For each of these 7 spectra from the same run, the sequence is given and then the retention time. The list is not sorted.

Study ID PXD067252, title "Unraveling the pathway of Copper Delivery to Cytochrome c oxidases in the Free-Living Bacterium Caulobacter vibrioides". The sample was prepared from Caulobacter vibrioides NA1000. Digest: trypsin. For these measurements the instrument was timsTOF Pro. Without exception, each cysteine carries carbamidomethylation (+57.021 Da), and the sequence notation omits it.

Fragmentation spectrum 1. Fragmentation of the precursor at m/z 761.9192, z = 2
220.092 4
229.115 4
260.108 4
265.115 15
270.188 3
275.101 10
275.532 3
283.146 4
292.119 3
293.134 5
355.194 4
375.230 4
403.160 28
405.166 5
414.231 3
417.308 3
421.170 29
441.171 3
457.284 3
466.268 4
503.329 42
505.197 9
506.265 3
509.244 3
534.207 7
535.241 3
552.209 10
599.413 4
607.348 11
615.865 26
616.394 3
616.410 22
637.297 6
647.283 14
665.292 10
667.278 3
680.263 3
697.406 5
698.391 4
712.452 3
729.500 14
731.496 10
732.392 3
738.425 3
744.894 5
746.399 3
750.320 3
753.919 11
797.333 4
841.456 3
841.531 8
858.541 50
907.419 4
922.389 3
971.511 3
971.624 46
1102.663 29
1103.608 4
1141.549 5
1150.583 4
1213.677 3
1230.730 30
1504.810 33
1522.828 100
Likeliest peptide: EYQMLELLSLRK [99%]
Identified fragments: 260.11 (internal QM) | 265.12 (a2) | 275.10 (b2-H2O) | 403.16 (b3-H2O) | 421.17 (b3) | 503.33 (y4) | 534.21 (b4-H2O) | 552.21 (b4) | 607.35 (y10-NH3^2+) | 615.87 (y10^2+) | 616.41 (y5) | 637.30 (a5) | 647.28 (b5-H2O) | 665.29 (b5) | 697.41 (y11^2+) | 729.50 (y6) | 858.54 (y7) | 907.42 (b7) | 971.62 (y8) | 1102.66 (y9) | 1213.68 (y10-NH3) | 1230.73 (y10) | 1522.83 (parent)
Elution time: 41.6 minutes

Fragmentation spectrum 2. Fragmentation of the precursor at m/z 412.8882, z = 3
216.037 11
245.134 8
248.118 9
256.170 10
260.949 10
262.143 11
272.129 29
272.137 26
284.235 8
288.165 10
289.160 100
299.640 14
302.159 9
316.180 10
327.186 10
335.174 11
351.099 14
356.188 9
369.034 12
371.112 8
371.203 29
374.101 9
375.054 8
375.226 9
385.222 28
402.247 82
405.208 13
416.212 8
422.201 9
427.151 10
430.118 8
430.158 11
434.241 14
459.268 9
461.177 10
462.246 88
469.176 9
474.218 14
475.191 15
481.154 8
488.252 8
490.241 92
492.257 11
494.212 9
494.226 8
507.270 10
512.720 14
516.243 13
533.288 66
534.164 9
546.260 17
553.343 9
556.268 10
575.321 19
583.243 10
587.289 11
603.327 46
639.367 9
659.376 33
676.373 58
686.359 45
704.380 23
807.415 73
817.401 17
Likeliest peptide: FRGELTMLGGR [99%]
Identified fragments: 272.14 (y3-NH3) | 289.16 (y3) | 385.22 (y4-NH3) | 402.25 (y4) | 459.27 (internal LTML) | 462.25 (a4) | 490.24 (b4) | 533.29 (y5) | 603.33 (b5) | 686.36 (b6-H2O) | 704.38 (b6) | 817.40 (b7-H2O)
Elution time: 31.5 minutes

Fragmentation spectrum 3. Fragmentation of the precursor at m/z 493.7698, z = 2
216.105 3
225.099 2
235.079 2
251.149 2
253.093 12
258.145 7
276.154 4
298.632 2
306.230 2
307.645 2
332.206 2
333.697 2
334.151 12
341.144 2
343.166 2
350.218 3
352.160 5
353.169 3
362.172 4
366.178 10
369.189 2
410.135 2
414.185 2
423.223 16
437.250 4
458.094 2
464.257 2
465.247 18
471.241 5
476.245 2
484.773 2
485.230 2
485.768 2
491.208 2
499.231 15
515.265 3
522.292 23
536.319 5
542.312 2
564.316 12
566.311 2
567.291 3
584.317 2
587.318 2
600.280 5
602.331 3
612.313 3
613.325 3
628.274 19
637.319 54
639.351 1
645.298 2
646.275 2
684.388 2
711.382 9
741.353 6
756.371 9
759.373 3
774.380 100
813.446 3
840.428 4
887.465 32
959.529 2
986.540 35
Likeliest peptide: VLHDVFEK [99%]
Identified fragments: 225.10 (internal HD-CO) | 251.15 (internal LH) | 253.09 (internal HD) | 258.15 (y2-H2O) | 276.15 (y2) | 332.21 (b3-H2O) | 350.22 (b3) | 352.16 (internal HDV) | 362.17 (internal DVF) | 366.18 (internal LHD) | 423.22 (y3) | 437.25 (a4) | 465.25 (b4) | 499.23 (internal HDVF) | 522.29 (y4) | 536.32 (a5) | 564.32 (b5) | 637.32 (y5) | 711.38 (b6) | 756.37 (y6-H2O) | 774.38 (y6) | 840.43 (b7) | 887.47 (y7)
Elution time: 24.2 minutes

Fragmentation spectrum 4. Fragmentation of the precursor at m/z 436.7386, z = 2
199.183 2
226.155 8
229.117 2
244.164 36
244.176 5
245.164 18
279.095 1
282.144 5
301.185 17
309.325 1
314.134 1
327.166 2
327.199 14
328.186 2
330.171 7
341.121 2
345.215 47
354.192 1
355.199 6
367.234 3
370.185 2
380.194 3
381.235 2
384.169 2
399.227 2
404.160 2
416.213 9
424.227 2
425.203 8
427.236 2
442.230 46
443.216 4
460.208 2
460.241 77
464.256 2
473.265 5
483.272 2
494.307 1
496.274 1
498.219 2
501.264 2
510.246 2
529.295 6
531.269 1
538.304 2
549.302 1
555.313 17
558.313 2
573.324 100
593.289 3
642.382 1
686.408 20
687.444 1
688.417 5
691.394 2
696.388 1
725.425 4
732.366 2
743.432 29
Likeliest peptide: EGLIDTPK [99%]
Identified fragments: 226.16 (y2-H2O) | 229.12 (internal ID) | 244.16 (y2) | 282.14 (b3-H2O) | 314.13 (internal DTP) | 327.20 (y3-H2O) | 328.19 (y3-NH3) | 345.22 (y3) | 399.23 (internal GLID) | 442.23 (y4-H2O) | 443.22 (y4-NH3) | 460.24 (y4) | 555.31 (y5-H2O) | 573.32 (y5) | 686.41 (y6) | 725.43 (y7-H2O) | 743.43 (y7)
Elution time: 25.4 minutes

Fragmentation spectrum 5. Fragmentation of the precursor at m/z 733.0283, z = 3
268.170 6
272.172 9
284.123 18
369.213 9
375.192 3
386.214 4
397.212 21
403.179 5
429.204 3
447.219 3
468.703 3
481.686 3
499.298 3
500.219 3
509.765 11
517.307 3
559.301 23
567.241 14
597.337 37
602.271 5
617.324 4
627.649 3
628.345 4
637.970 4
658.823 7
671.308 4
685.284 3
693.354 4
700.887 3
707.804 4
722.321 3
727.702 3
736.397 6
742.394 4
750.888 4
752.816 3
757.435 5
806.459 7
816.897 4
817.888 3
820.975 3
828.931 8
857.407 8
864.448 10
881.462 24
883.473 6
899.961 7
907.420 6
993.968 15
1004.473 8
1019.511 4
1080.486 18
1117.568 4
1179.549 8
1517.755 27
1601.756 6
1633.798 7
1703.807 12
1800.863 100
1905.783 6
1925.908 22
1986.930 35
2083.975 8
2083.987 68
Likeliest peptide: LPGEPADGVEDVHFHPVEPR [99%]
Identified fragments: 268.17 (b3) | 272.17 (y2) | 284.12 (internal PGE) | 369.21 (a4) | 397.21 (b4) | 509.77 (y8^2+) | 559.30 (y9^2+) | 567.24 (internal PGEPAD) | 597.34 (y5) | 816.90 (y14^2+) | 864.45 (y7-NH3) | 881.46 (y7) | 993.97 (y18^2+) | 1080.49 (b11) | 1179.55 (b12) | 1517.76 (y13) | 1703.81 (y15) | 1800.86 (y16) | 1925.91 (b18) | 1986.93 (y18) | 2083.99 (y19)
Elution time: 33.0 minutes

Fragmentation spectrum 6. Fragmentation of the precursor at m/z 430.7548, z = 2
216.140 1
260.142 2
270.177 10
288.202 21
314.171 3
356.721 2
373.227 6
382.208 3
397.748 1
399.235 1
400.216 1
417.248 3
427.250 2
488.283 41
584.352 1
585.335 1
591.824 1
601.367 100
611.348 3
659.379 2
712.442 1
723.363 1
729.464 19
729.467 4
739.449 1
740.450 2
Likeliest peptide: MKIAEIR [99%]
Identified fragments: 260.14 (b2) | 288.20 (y2) | 314.17 (internal IAE) | 356.72 (y6-NH3^2+) | 373.23 (b3) | 399.24 (y3-H2O) | 400.22 (y3-NH3) | 417.25 (y3) | 488.28 (y4) | 601.37 (y5) | 712.44 (y6-NH3) | 729.46 (y6)
Elution time: 22.4 minutes

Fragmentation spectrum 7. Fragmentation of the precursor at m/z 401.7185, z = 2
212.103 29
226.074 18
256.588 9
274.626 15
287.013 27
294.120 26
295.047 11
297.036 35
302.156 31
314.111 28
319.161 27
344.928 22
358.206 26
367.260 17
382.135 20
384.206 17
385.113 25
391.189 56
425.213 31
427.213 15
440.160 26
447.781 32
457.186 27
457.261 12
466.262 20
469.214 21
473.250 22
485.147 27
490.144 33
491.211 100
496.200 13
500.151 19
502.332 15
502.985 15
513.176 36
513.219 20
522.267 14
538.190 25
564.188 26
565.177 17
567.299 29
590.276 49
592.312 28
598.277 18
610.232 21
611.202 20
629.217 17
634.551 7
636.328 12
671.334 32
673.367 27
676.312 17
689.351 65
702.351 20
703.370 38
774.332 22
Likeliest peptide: VLVGDDGK [98%]
Identified fragments: 319.16 (y3) | 466.26 (b5-H2O) | 491.21 (y5) | 590.28 (y6) | 703.37 (y7)
Elution time: 17.4 minutes